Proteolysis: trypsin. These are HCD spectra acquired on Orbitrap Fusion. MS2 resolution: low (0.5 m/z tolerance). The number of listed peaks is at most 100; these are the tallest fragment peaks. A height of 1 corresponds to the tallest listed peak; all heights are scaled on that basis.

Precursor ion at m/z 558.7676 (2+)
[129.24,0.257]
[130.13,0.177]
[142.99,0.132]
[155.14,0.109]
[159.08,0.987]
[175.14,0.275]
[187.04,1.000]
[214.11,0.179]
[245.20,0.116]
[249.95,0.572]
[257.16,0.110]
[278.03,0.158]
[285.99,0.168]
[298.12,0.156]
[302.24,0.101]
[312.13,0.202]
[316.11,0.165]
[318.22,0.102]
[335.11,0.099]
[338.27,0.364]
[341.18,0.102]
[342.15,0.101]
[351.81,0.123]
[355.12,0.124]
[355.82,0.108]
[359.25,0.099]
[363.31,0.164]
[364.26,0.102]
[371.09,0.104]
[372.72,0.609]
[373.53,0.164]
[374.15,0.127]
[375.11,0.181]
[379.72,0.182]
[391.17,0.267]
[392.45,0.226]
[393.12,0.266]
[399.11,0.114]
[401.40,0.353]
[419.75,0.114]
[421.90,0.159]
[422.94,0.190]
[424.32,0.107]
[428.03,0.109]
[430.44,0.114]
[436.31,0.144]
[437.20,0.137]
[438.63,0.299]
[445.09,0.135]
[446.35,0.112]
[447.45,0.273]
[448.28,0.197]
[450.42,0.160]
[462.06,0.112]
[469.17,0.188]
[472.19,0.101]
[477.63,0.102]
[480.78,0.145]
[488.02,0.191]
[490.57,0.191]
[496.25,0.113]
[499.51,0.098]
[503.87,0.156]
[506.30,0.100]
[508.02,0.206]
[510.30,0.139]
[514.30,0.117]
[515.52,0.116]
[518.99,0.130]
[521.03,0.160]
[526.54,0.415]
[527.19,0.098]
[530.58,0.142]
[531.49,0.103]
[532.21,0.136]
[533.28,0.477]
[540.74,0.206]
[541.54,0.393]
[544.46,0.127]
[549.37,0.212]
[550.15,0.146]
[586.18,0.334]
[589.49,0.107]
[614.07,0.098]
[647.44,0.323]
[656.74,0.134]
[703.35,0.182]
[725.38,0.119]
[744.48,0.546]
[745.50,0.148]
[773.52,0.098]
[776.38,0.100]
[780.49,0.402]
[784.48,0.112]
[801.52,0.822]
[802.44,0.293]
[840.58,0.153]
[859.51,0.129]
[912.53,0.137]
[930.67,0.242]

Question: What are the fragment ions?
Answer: 175.14 (y1 +R), 375.11 (y3 +TV), 533.28 (y5 +GT), 647.44 (y6 +N), 744.48 (y7 +P), 372.72 (y7^2), 801.52 (y8 +G), 401.40 (y8^2), 930.67 (y9 +E), 187.04 (b2 +DA), 316.11 (b3 +E), 298.12 (b3-H2O), 355.12 (b4-H2O), 159.08 (a2), 745.50 (y7 isotope), 802.44 (y8 isotope)

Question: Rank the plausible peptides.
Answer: DAEGPNGTTVR
Match probability: 0.99
Could also be: n/a

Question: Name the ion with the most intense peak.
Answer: Peak m/z 187.04 -> b2: the first 2 residues (DA), charge 1+.

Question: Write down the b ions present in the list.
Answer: b2 and b3.